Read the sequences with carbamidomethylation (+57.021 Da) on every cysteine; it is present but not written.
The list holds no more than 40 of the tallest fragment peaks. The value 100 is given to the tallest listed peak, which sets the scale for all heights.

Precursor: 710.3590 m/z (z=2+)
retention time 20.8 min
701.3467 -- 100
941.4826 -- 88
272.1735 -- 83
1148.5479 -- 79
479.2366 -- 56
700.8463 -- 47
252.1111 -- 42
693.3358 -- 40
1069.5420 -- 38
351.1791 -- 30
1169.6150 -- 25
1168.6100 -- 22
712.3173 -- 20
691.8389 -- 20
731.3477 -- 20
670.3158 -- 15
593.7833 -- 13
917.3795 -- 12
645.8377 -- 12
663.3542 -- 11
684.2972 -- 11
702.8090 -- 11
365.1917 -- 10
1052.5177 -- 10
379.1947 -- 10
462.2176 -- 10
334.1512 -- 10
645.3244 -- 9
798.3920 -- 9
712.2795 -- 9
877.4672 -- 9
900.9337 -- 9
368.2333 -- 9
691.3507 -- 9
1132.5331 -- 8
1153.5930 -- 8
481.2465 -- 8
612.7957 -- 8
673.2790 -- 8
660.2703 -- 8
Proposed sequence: NHVQPIGMGVDPR (fairly confident)
Chemical formula: C60H98N20O18S; Calculated mass: 1418.7089 Da; Matched intensity: 64%; Bond coverage: 5 of 12; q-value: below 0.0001; Precursor neutral mass: 1418.703 Da
Annotation: 272.17 y2, 731.35 y7, 941.48 y9, 1069.54 y10, 1168.61 y11, 252.11 b2, 351.18 b3, 479.24 b4, 1148.55 b11, 1052.52 y10-NH3, 334.15 b3-NH3, 701.35 precursor-H2O 2+, 365.19 internal HVQ, 1169.62 y11 isotope

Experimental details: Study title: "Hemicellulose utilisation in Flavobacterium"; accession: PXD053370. Organism(s): Flavobacterium sp. F52. Conditions of this sample: material: whole cells; medium: minimal A medium with glucose. The enzyme used for digestion was trypsin. The instrument in this experiment was Orbitrap Fusion.